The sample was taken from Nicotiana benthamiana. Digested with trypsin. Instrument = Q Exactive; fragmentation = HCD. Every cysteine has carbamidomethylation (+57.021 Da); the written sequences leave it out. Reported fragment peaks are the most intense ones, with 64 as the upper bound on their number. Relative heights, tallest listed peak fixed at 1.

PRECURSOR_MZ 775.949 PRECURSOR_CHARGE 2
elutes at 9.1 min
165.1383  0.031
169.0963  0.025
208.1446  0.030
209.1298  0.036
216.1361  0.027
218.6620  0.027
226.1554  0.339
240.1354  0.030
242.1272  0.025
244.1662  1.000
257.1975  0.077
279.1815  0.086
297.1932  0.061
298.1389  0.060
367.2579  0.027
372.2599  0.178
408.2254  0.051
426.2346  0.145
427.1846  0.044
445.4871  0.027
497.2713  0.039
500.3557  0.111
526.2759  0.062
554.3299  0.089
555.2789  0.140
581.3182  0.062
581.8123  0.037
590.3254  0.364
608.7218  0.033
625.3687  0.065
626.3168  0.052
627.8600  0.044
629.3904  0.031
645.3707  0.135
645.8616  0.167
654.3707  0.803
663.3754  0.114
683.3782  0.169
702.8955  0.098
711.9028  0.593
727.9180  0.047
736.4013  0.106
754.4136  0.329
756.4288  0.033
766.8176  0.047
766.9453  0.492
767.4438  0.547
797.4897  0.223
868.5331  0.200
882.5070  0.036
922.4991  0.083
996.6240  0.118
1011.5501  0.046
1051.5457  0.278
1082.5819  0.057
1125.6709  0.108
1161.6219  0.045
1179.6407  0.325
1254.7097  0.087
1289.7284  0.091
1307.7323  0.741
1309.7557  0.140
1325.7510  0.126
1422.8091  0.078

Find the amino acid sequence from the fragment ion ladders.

Precursor at m/z 775.949 and 2+, hence neutral mass 1549.883 Da.

y series, C-terminal residue first, counted from water plus a proton (19.018):
y2 244.1662: +225.1484 = a gap that fits K + P (order open)
y3 372.2599: +128.0937 = K
y4 500.3557: +128.0958 = K
y5 629.3904: +129.0347 = E
y7 797.4897: +168.0993 = a gap that fits A + P (order open)
y8 868.5331: +71.0434 = A
y9 996.6240: +128.0909 = K
y10 1125.6709: +129.0469 = E
y11 1254.7097: +129.0388 = E
y12 1325.7510: +71.0413 = A
y13 1422.8091: +97.0581 = P
Last y ion to MH+: 128.08 = K

We read the b series from the N-terminus, starting from a proton (1.007):
b2 226.1554: +225.1481 = a gap that fits K + P (order open)
b3 297.1932: +71.0378 = A
b4 426.2346: +129.0414 = E
b5 555.2789: +129.0443 = E
b6 683.3782: +128.0993 = K
b7 754.4136: +71.0354 = A
b9 922.4991: +168.0855 = a gap that fits A + P (order open)
b10 1051.5457: +129.0466 = E
b11 1179.6407: +128.0950 = K
b12 1307.7323: +128.0916 = K
Step from the final b ion to the whole peptide (MH+ - H2O): 225.15 = a gap that fits K + P (order open)

Putting the steps together: KPAEEKA<168.0855>EKK<225.1484>. This is not a full sequence.

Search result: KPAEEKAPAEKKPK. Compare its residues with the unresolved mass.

The gap of 168.0855 is PA, calculated 168.090.
The gap of 225.1484 is PK, calculated 225.148.
Whole peptide: calculated 1549.883 Da, measured 1549.883.

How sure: secure
Peak labels: y(2)+ = 244.1662 | b(12)++ = 654.3707 | b(12)+ = 1307.7323 | y(13)++ = 711.9028 | prec-NH3++ = 767.4438 | prec-H2O++ = 766.9453 | b(11)++ = 590.3254 | b(2)+ = 226.1554 | b(7)+ = 754.4136 | b(11)+ = 1179.6407 | b(10)+ = 1051.5457 | y(7)+ = 797.4897 | y(8)+ = 868.5331 | y(3)+ = 372.2599 | b(6)+ = 683.3782 | b(12)-NH3++ = 645.8616 | b(4)+ = 426.2346 | b(5)+ = 555.2789 | b(12)-H2O++ = 645.3707 | y(12)+ = 1325.7510 | y(9)+ = 996.6240 | y(12)++ = 663.3754 | y(4)+ = 500.3557 | y(10)+ = 1125.6709 | b(7)-H2O+ = 736.4013 | b(13)++ = 702.8955 | b(12)-H2O+ = 1289.7284 | y(10)-H2O++ = 554.3299 | y(11)+ = 1254.7097 | b(3)-H2O+ = 279.1815 | b(9)+ = 922.4991 | y(13)+ = 1422.8091 | int KK = 257.1975 | b(11)-H2O++ = 581.3182 | b(10)++ = 526.2759 | b(3)+ = 297.1932 | int PAE = 298.1389 | int PAEEKA = 626.3168 | b(4)-H2O+ = 408.2254 | b(11)-H2O+ = 1161.6219 | int PAEE = 427.1846 | y(11)++ = 627.8600 | b(11)-NH3++ = 581.8123 | b(2)-NH3+ = 209.1298 | y(5)+ = 629.3904 | int APA = 240.1354 | b(2)-H2O+ = 208.1446 | int PA = 169.0963